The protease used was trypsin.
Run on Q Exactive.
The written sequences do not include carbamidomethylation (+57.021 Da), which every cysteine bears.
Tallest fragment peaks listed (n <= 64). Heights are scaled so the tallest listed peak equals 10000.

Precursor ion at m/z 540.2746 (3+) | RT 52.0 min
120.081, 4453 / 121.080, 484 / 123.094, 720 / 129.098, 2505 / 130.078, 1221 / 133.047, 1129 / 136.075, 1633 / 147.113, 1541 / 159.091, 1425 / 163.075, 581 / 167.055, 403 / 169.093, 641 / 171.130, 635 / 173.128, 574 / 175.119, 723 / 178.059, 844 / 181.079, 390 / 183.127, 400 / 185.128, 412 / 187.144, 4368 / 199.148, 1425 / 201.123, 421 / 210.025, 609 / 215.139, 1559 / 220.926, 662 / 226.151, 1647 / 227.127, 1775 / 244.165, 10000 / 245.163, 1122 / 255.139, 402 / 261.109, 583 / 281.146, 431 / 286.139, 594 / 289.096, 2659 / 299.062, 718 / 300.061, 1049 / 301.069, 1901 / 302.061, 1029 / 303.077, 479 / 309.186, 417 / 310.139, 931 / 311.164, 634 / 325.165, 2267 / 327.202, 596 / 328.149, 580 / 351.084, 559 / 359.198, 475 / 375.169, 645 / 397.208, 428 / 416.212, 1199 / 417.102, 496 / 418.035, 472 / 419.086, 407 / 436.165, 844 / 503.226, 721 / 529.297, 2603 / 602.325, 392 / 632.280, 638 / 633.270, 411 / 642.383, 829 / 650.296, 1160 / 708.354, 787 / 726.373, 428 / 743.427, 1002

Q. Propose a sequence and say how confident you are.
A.
1) TLCQFPETLLGDPK (confident)

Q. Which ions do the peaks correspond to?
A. immonium F 120.081, y1 147.113, a2 187.144, b2 215.139, y2 244.165, int. LGD 286.139, int. CQ 289.096, int. PET-H2O 310.139, int. PET 328.149, b3 375.169, y4 416.212, int. CQF 436.165, b4 503.226, y5 529.297, b5-H2O 632.280, b5-NH3 633.270, y6 642.383, b5 650.296, y7 743.427